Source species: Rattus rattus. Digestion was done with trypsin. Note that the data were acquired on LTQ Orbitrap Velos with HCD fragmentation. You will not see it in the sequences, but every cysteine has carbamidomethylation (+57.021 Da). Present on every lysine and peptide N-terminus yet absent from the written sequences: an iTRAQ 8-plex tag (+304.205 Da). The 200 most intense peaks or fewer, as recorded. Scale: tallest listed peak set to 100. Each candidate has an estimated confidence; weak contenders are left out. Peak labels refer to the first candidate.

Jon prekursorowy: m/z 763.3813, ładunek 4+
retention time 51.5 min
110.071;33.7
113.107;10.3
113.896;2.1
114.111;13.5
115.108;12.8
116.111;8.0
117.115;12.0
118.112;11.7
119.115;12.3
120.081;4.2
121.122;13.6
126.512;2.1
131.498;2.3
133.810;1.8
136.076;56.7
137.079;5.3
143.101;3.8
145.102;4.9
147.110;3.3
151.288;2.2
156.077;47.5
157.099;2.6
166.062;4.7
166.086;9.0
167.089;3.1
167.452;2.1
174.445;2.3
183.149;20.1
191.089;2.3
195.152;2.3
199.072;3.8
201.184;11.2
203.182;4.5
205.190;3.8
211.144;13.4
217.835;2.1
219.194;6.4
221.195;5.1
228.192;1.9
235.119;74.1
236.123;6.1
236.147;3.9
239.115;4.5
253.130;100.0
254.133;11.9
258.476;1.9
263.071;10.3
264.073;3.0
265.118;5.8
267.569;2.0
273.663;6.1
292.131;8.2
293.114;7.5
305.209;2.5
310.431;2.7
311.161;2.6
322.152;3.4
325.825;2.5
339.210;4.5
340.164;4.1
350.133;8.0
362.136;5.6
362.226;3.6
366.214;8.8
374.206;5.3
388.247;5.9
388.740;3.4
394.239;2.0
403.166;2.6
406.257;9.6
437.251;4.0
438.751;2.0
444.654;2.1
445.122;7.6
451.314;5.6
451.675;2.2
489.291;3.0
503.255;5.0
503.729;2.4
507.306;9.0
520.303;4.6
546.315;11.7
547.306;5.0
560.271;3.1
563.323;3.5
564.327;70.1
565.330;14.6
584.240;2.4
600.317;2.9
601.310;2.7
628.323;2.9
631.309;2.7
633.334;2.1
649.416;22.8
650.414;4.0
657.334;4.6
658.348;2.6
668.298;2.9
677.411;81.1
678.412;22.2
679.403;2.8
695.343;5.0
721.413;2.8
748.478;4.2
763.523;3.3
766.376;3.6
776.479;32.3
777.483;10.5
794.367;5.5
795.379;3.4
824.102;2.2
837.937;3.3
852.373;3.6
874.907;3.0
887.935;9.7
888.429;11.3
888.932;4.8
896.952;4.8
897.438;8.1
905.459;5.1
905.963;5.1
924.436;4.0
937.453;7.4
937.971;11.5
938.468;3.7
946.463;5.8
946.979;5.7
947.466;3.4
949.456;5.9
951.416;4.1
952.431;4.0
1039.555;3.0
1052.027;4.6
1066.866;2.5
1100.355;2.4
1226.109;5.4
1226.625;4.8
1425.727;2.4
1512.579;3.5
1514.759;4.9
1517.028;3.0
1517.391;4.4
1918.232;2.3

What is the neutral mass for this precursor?
3049.496 Da, calculated as (m/z − 1.00728) × 4.

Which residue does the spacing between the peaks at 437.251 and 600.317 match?
The two peaks differ by 163.066; this matches tyrosine (Y), residue mass 163.063.

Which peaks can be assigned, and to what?
110.071 Imm-H
113.107 tag reporter
114.111 tag reporter
115.108 tag reporter
116.111 tag reporter
117.115 tag reporter
118.112 tag reporter
119.115 tag reporter
121.122 tag reporter
136.076 Imm-Y
137.079 Imm-Y M+1
156.077 y1
157.099 int GV
183.149 int PI-CO
211.144 int PI
235.119 y2-H2O
236.123 y2-H2O M+1
239.115 int TH
253.130 y2
254.133 y2 M+1
263.071 int M[Oxidation]D
264.073 int M[Oxidation]D M+1
265.118 int YE-CO
292.131 int GYA
293.114 int YE
305.209 whole tag
322.152 int THT-H2O
340.164 int THT
350.133 int YEG
362.136 int VM[Oxidation]D
366.214 y3
374.206 int PIY
406.257 b1
437.251 y4
489.291 b2-H2O
503.255 int PIYE
507.306 b2
546.315 b3-H2O
560.271 int PIYEG
564.327 b3
565.330 b3 M+1
600.317 y5
649.416 a4
650.414 a4 M+1
657.334 y6
658.348 y6 M+1
677.411 b4
678.412 b4 M+1
748.478 a5
776.479 b5
777.483 b5 M+1
887.935 b15-H2O++
888.429 b15-H2O++ M+1
888.932 b15-H2O++ M+2
896.952 b15++
937.453 b16-H2O++
937.971 b16-H2O++ M+1
938.468 b16-H2O++ M+2
946.463 b16++
946.979 b16++ M+1
947.466 b16++ M+2
949.456 y8
1226.109 b21++
1226.625 b21++ M+1

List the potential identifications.
TTGIVM[Oxidation]DSGDGVTHTVPIYEGYALPH
How sure: highly likely
Other contenders: TTGIVMDSGDGVTH[Oxidation]TVPIYEGYALPH (less likely)
The peaks do not settle the modification site.

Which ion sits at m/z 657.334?
That's y6 at m/z 657.334, in other words the last 6 residues (GYALPH), charge 1+.

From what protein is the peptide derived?
Actin, cytoplasmic 2 (Actg1, P63259, Rattus norvegicus), residues 148 to 173; number of other genes with the same peptide: 4.

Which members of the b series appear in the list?
b1, b2, b3, b4, b5, b15, b16 and b21.

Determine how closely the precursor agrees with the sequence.
Using the theoretical m/z of 763.3825, one obtains an error of -1.6 ppm.